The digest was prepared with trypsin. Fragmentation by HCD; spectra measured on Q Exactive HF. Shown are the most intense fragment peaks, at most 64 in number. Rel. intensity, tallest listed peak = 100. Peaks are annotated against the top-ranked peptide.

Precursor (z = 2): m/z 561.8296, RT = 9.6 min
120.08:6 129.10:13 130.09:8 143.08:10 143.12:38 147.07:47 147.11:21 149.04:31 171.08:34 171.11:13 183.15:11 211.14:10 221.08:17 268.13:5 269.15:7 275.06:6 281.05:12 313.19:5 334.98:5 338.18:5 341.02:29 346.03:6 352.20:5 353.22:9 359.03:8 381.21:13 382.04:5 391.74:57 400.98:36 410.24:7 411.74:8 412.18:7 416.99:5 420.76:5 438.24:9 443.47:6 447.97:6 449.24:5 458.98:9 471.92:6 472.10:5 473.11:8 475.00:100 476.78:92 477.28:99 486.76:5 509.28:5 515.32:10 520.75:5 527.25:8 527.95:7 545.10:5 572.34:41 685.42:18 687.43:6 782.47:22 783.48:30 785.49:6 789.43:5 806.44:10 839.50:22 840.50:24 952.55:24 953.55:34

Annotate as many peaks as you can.
y1 +K 147.11, y5 515.32, y6 +G 572.34, y7 +L 685.42, y8 +P 782.47, y8 2+ 391.74, y9 +G 839.50, y10 +P(+15.99) 952.55, y10 2+ 476.78, b2 +GL 171.11, b5 +P(+15.99)GP 438.24, b9 806.44, y1-H2O 129.10, y1-NH3 130.09, y9-NH3 2+ 411.74, a2 143.12, a5 410.24, internal P(+15.99)GP 268.13, internal LP(+15.99)GP 381.21, y10 2+ isotope 477.28

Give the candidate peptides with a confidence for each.
1. GLP(+15.99)GPLGPTGLK, probability 0.90

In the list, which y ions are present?
y1, y5, y6, y7, y8, y9 and y10.

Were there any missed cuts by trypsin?
It has none.

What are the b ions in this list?
b2, b5 and b9.

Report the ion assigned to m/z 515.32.
m/z 515.32: y5, the last 5 residues (PTGLK), charge 1+.